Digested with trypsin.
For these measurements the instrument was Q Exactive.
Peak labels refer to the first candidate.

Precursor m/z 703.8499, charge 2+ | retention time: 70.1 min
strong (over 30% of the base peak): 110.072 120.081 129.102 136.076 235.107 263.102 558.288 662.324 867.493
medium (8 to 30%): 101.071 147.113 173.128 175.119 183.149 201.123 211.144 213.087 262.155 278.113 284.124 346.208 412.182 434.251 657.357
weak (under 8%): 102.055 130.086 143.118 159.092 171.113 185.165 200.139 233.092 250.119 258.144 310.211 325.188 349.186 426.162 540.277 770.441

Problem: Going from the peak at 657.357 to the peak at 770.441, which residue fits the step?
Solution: A residue mass of 113.084, that of leucine or isoleucine (L/I), matches the observed gap of 113.084.

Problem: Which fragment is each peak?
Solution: 558.288 y5, 136.076 imm(Y), 235.107 a2, 120.081 imm(F), 867.493 y8, 129.102 y1-H2O, 263.102 b2, 657.357 y6, 211.144 int(PL), 346.208 y3, 412.182 int(PDAQ), 278.113 int(YN), 147.113 y1, 183.149 int(PL-CO), 284.124 int(PDA), 101.071 imm(Q), 434.251 y8++, 213.087 int(PD), 325.188 int(NPL), 310.211 int(PLV), 258.144 y2-NH3, 130.086 y1-NH3, 426.162 b3, 540.277 y5-H2O, 250.119 int(YN-CO), 770.441 y7

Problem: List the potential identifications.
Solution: DFYNPLVPDAQK
Posterior probability: 99%